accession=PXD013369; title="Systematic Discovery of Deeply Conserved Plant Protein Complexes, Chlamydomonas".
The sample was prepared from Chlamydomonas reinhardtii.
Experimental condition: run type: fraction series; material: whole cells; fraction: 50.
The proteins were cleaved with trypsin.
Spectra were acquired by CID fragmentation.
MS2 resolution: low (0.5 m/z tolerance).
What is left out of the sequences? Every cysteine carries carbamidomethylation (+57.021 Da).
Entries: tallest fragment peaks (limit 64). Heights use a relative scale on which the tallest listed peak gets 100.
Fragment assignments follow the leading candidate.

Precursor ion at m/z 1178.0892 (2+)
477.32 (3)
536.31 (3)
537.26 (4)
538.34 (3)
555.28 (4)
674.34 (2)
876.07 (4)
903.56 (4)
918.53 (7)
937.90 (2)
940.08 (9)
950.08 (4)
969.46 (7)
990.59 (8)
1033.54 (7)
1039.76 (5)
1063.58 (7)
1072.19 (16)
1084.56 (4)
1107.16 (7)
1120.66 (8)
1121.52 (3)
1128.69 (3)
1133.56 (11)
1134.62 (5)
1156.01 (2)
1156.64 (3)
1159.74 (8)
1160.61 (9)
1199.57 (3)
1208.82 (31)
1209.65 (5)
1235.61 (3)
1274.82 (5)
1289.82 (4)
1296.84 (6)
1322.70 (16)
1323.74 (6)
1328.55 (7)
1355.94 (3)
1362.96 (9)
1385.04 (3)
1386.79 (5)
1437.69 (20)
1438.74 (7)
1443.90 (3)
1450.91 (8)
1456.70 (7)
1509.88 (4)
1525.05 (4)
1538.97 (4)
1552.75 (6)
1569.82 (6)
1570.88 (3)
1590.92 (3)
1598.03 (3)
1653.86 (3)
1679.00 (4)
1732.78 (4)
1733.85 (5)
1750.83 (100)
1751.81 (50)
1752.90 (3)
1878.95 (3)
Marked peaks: 674.34 [y5]; 903.56 [y7]; 1063.58 [y8]; 1134.62 [y9]; 1235.61 [y10]; 1322.70 [y11]; 1437.69 [y12]; 1750.83 [y15]; 876.07 [y15(2+)]; 1878.95 [y16]; 940.08 [y16(2+)]; 990.59 [y17(2+)]; 1072.19 [y18(2+)]; 1128.69 [y19(2+)]; 477.32 [b4]; 918.53 [b8]; 1033.54 [b9]; 1120.66 [b10]; 1732.78 [y15-H2O]; 1121.52 [b10 13C]; 1323.74 [y11 13C]; 1438.74 [y12 13C]; 1751.81 [y15 13C]
Potential peptides:
#1 VLYTKPTDDSTACQTWLTVR - 0.99
Modified residues: only the fixed ones
Calculated mass: 2354.1576 Da
Precursor mass error: +2.6 ppm
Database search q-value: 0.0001
Taxon: Chlamydomonas reinhardtii